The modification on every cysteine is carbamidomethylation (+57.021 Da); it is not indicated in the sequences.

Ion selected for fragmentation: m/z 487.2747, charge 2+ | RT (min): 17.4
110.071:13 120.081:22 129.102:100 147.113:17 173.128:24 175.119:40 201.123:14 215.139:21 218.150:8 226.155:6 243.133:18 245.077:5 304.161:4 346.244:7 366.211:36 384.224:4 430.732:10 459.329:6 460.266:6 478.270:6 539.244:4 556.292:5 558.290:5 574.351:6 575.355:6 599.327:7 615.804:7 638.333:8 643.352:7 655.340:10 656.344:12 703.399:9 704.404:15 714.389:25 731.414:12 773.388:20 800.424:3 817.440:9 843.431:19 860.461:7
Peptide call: IEASLRER [98%]
PTMs: none | Formula: C40H72N14O14 | Monoisotopic mass: 972.5352 Da | Precursor mass error: -0.4 ppm | Explained intensity: 38% | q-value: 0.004 | Taxon: Homo sapiens | Order taken from the database: A3-L5
Interpreted peaks:
110.071 13 ?
120.081 22 ?
129.102 100 ?
147.113 17 ?
173.128 24 ?
175.119 40 y1
201.123 14 ?
215.139 21 a2
218.150 8 ?
226.155 6 ?
243.133 18 b2
245.077 5 ?
304.161 4 y2
346.244 7 ?
366.211 36 y6(2+)
384.224 4 ?
430.732 10 y7(2+)
459.329 6 ?
460.266 6 y3
478.270 6 parent-18(2+)
539.244 4 ?
556.292 5 ?
558.290 5 ?
574.351 6 ?
575.355 6 ?
599.327 7 ?
615.804 7 ?
638.333 8 ?
643.352 7 y5-17
655.340 10 ?
656.344 12 ?
703.399 9 ?
704.404 15 ?
714.389 25 y6-17
731.414 12 y6
773.388 20 ?
800.424 3 ?
817.440 9 ?
843.431 19 y7-17
860.461 7 y7

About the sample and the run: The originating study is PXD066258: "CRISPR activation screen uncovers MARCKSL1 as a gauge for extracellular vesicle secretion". Sample species: Homo sapiens. Digestion of the proteins employed trypsin. Precursors were fragmented using HCD.